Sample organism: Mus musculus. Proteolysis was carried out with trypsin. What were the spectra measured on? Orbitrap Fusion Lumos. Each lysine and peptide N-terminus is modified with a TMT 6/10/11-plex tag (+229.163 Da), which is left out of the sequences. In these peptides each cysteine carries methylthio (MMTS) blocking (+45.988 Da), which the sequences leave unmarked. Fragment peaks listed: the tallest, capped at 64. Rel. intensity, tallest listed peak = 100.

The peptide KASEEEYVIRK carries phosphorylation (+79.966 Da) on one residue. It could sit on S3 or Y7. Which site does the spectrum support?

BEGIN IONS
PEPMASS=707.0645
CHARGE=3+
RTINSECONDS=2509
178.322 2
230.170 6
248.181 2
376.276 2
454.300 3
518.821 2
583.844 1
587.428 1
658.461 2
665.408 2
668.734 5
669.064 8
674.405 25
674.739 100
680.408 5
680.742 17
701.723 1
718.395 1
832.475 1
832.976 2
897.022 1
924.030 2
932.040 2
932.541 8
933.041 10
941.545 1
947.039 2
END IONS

The peptide is KAS[Phospho]EEEYVIRK; the site is S3. Ion evidence (y5++ at 454.300 and y6++ at 518.821) fits S3, not Y7.

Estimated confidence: very likely, 85%
Other contenders: KASEEEY[Phospho]VIRK (long shot, 15%)
Annotated peaks (best match): 376.276 y1+ | 454.300 y5++ | 518.821 y6++ | 587.428 b1+ | 658.461 b2+ | 674.405 precursor-H3PO4+++ | 230.170 cleaved tag